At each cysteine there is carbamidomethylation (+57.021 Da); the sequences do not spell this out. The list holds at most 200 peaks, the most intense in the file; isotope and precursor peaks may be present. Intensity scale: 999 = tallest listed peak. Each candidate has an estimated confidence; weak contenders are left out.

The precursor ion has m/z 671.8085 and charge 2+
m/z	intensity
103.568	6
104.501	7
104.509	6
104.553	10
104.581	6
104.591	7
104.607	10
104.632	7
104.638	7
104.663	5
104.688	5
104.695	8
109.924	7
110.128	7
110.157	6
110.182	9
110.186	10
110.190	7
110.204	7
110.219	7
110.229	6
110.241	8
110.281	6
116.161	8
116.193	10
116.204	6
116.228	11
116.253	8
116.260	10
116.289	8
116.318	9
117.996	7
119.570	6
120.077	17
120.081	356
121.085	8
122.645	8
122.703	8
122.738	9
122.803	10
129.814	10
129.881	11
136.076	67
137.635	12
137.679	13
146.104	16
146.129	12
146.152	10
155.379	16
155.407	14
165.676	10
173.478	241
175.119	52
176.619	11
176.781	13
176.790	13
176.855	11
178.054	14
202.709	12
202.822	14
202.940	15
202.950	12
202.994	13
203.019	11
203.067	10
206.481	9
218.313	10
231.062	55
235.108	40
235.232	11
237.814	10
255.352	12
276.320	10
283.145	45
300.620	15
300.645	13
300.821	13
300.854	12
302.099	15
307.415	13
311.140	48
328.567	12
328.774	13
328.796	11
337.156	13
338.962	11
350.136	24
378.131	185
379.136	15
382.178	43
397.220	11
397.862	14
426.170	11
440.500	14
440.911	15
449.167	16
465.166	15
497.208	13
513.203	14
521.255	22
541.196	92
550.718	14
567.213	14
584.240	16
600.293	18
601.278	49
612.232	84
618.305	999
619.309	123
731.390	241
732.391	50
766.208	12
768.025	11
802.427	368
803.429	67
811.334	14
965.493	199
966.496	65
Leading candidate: DDFYAIPSAGMR (confidence 99%)
PTMs: none | Molecular formula: C59H87N15O19S | Theoretical neutral mass: 1341.6023 Da | Matched intensity: 74% | Bonds covered: 7 of 11 | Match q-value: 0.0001 | Protein match: TonB-dependent receptor (DVU_0100, Q72FW3) | Position in protein: 382-393 | Protein's organism: Nitratidesulfovibrio vulgaris | Measured neutral mass: 1341.602 Da
What each peak is: 120.081 -> imm. F, 121.085 -> imm. F 13C, 136.076 -> imm. Y, 175.119 -> y1, 203.067 -> a2, 231.062 -> b2, 235.108 -> YA internal, 283.145 -> FY-CO internal, 311.140 -> FY internal, 350.136 -> a3, 378.131 -> b3, 379.136 -> b3 13C, 382.178 -> FYA internal, 426.170 -> DFY internal, 497.208 -> DFYA internal, 513.203 -> a4, 521.255 -> y5, 541.196 -> b4, 584.240 -> a5, 600.293 -> y6-H2O, 601.278 -> y6-NH3, 612.232 -> b5, 618.305 -> y6, 619.309 -> y6 13C, 731.390 -> y7, 732.391 -> y7 13C, 802.427 -> y8, 803.429 -> y8 13C, 965.493 -> y9, 966.496 -> y9 13C

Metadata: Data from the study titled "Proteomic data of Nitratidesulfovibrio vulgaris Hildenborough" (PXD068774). organism=Nitratidesulfovibrio vulgaris str. Hildenborough. Conditions of this sample: strain: Hildenborough DSM 644; material: whole cell pellet; treatment: no sulfamethoxazole; dose: 0 µM; medium: hydrogen, acetate, sulfate; time: day 31, late stationary phase; extract: tryptic digest of crude extract. Digestion was done with trypsin. Instrument: Orbitrap Fusion (fragmentation by HCD).